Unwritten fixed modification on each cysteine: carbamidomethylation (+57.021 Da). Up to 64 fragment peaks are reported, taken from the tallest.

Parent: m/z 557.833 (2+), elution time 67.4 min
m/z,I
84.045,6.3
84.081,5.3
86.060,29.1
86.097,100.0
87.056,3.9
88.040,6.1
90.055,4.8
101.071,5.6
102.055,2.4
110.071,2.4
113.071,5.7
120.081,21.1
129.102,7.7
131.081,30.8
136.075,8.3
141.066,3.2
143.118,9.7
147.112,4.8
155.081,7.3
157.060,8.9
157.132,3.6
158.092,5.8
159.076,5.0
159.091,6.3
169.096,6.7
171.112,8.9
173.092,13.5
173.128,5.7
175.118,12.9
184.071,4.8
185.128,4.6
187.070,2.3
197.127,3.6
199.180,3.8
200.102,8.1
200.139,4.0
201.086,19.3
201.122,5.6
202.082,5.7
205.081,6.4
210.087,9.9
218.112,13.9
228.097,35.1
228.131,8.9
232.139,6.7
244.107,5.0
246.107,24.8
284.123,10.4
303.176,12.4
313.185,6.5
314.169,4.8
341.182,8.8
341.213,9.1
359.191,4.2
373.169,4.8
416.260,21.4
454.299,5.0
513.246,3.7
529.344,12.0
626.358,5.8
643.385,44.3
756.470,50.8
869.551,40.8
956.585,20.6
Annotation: y1 +R at 175.118; y2 +Q at 303.176; y3 +L at 416.260; y4 +I at 529.344; b2 +AV at 171.112; y1-NH3 at 158.092; a2 at 143.118; E-H2O immonium at 84.045; K-NH3 immonium at 84.081; L/I immonium at 86.097; Q immonium at 101.071; E immonium at 102.055
Best candidate: AVKASEILQR
Certainty: 0.95
Modified residues: none
Calculated monoisotopic mass: 1113.6506 Da
Matched intensity: 26%
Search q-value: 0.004
Protein match: Uncharacterized protein (PHATRDRAFT_44671, B7FUV9)

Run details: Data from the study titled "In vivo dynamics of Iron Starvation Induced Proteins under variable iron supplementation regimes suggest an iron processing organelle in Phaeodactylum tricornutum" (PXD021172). The sample was prepared from Phaeodactylum tricornutum. Recorded for this sample: material: cells. Enzymatic digestion was performed using trypsin. Instrument | Q Exactive Plus.